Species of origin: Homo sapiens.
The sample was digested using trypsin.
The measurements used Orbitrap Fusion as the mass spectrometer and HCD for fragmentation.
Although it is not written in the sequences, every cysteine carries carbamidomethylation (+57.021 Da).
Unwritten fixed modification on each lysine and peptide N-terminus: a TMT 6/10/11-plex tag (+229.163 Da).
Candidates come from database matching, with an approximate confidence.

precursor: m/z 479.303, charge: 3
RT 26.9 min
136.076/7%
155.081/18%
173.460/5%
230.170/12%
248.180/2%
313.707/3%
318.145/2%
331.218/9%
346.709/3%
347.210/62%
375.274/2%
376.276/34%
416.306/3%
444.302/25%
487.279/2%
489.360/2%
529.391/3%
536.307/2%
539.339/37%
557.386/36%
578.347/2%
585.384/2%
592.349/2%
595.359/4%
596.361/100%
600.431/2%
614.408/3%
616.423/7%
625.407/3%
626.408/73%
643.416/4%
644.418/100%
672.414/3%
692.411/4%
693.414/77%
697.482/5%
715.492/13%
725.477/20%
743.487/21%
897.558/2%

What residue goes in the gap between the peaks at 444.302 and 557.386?
The two peaks differ by 113.084; this matches leucine or isoleucine (L/I), residue mass 113.084.

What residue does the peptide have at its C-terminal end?
K, that is, lysine.

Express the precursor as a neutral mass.
1434.887 Da = 3 × (m/z − 1.00728).

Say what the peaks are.
376.276 = y1 +K, 539.339 = y2 +Y, 596.361 = y3 +G, 693.414 = y4 +P, 347.210 = y4++, 331.218 = b1 +T, 444.302 = b2 +L, 557.386 = b3 +L, 644.418 = b4 +S, 743.487 = b5 +V, 897.558 = b7 +PG, 578.347 = y3-H2O, 626.408 = b4-H2O, 725.477 = b5-H2O, 416.306 = a2, 529.391 = a3, 616.423 = a4, 715.492 = a5, 155.081 = int. PG, 318.145 = int. PGY, 136.076 = imm(Y), 230.170 = tag ion

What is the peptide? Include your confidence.
1) TLLSVPGYK (0.99)